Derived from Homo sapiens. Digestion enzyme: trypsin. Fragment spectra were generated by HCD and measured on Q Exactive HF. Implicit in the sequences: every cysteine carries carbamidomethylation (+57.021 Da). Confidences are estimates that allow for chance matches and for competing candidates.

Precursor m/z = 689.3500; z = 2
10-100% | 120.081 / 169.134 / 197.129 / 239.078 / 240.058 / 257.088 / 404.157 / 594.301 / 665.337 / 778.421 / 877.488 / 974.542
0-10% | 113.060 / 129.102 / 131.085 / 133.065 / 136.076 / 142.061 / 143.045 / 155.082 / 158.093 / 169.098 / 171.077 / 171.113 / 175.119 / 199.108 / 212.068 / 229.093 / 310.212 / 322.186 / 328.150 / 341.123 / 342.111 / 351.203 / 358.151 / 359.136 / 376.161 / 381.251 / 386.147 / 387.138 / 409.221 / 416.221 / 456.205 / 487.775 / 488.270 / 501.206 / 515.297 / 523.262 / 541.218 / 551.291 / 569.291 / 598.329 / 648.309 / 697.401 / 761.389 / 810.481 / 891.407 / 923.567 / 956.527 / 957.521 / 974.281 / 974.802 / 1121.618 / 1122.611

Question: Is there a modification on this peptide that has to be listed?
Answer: Reportable modification: yes; formylation on the N-terminus.

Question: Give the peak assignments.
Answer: 175.119 (y1) | 322.186 (y2) | 409.221 (y3) | 523.262 (y4) | 594.301 (y5) | 665.337 (y6) | 778.421 (y7) | 877.488 (y8) | 974.542 (y9) | 487.775 (y9²⁺) | 1121.618 (y10) | 143.045 (b1) | 257.088 (b2) | 404.157 (b3) | 501.206 (b4) | 158.093 (y1-NH3) | 648.309 (y6-NH3) | 761.389 (y7-NH3) | 956.527 (y9-H2O) | 957.521 (y9-NH3) | 239.078 (b2-H2O) | 240.058 (b2-NH3) | 386.147 (b3-H2O) | 229.093 (a2) | 376.161 (a3) | 169.134 (internal PV-CO) | 197.129 (internal PV) | 310.212 (internal PVL) | 381.251 (internal PVLA) | 120.081 (immonium F)

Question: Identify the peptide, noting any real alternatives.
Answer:
- (+27.99)-NNFPVLAANSFR (probable)